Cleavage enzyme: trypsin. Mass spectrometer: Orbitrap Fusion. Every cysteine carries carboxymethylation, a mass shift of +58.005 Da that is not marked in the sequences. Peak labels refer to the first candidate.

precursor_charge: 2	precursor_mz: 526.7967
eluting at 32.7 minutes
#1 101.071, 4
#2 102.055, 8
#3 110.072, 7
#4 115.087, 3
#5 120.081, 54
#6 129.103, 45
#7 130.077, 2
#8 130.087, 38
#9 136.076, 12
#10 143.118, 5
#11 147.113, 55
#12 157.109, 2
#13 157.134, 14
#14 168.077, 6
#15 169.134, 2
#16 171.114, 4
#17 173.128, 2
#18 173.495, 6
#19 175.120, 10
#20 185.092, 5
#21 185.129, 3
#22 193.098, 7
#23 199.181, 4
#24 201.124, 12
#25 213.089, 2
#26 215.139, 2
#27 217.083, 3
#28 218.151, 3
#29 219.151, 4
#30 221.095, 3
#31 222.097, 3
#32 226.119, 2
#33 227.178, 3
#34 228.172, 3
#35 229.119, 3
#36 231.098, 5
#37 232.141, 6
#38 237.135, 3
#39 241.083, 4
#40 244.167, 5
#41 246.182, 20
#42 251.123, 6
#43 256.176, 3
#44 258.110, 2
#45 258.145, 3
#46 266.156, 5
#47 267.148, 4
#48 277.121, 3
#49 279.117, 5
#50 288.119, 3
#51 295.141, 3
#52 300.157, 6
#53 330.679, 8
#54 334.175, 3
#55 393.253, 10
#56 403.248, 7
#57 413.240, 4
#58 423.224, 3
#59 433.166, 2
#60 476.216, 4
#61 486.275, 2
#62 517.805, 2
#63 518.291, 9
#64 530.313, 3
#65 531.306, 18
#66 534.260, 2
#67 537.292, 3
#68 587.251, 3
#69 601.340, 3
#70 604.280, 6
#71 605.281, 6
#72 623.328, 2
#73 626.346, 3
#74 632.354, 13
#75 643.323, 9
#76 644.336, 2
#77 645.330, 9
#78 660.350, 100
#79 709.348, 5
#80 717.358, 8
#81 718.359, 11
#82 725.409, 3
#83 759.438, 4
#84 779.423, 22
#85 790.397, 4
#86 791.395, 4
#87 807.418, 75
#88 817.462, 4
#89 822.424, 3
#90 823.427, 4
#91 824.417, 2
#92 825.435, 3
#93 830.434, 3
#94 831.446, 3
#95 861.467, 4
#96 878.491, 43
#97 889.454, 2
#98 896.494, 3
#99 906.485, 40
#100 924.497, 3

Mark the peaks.
101.071 immonium Q; 102.055 immonium E; 120.081 immonium F; 129.103 y1-H2O; 130.087 y1-NH3; 147.113 y1; 228.172 y2-H2O; 246.182 y2; 256.176 b2; 258.110 internal QE; 266.156 b4²⁺; 277.121 internal EF; 330.679 b5²⁺; 393.253 y3; 403.248 b3; 518.291 prec-NH3²⁺; 531.306 b4; 632.354 a5; 643.323 b5-NH3; 660.350 b5; 779.423 y6-H2O; 790.397 b6-NH3; 791.395 b6-NH3+i; 807.418 b6; 878.491 y7-H2O; 889.454 b7-NH3; 896.494 y7; 906.485 b7

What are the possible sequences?
RVFQEFVK - 0.99

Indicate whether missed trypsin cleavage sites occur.
1; cleavage was missed after R1.

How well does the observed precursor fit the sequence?
The computed m/z is 526.7980; the error is therefore -2.5 ppm.